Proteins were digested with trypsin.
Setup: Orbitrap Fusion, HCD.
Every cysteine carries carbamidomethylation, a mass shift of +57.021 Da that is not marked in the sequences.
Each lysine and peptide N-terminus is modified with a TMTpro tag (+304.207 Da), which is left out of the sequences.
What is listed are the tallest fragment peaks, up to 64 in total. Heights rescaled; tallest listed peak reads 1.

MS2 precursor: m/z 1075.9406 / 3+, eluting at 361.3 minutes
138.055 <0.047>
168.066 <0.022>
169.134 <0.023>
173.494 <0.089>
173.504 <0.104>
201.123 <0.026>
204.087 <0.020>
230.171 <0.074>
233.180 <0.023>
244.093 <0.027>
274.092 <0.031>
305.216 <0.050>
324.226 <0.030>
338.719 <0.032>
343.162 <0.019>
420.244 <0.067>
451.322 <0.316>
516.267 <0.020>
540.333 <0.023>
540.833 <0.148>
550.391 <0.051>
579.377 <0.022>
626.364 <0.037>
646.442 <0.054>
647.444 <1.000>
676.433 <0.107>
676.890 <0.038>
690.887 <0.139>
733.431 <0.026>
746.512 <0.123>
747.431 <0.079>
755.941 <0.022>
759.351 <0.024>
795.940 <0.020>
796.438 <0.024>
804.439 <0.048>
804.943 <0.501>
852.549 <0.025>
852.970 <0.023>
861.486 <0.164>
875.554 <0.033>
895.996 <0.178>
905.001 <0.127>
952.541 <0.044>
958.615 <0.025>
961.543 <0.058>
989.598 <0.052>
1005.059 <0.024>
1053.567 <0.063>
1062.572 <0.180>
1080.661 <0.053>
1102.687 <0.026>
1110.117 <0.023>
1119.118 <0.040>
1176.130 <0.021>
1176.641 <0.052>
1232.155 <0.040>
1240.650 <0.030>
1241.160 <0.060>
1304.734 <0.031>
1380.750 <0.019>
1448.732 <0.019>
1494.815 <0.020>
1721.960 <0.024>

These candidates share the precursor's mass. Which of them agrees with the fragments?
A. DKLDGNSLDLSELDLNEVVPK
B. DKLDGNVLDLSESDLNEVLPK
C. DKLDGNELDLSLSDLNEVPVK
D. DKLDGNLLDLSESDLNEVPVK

Answer: C, DKLDGNELDLSLSDLNEVPVK. Match counts for b and y ions: 17 for A, 6 for B, 26 for C and 20 for D.

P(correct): 0.99
Ion assignments: {"647.444": "y3", "804.943": "b9 2+", "451.322": "y1", "1062.572": "b14 2+", "895.996": "b11-H2O 2+", "861.486": "b10 2+", "540.833": "b4 2+", "690.887": "b7 2+", "905.001": "b11 2+", "746.512": "y4", "747.431": "b8 2+", "420.244": "b1", "1053.567": "b14-H2O 2+", "1241.160": "b17 2+ 13C", "961.543": "b12 2+", "1080.661": "b4", "1176.641": "b16 2+ 13C", "989.598": "y6", "550.391": "y2", "305.216": "tag ion", "952.541": "b12-H2O 2+", "1232.155": "b17-NH3 2+", "1119.118": "b15 2+", "626.364": "b6 2+", "875.554": "y5", "1304.734": "y9", "1240.650": "b17 2+", "324.226": "y3 2+", "244.093": "int. NE", "1102.687": "y7", "201.123": "int. LS", "852.549": "b2", "1005.059": "b13 2+", "796.438": "b9-H2O 2+ 13C", "1721.960": "b10", "1110.117": "b15-H2O 2+", "852.970": "b10-NH3 2+", "1176.130": "b16 2+", "795.940": "b9-H2O 2+", "343.162": "int. DLN"}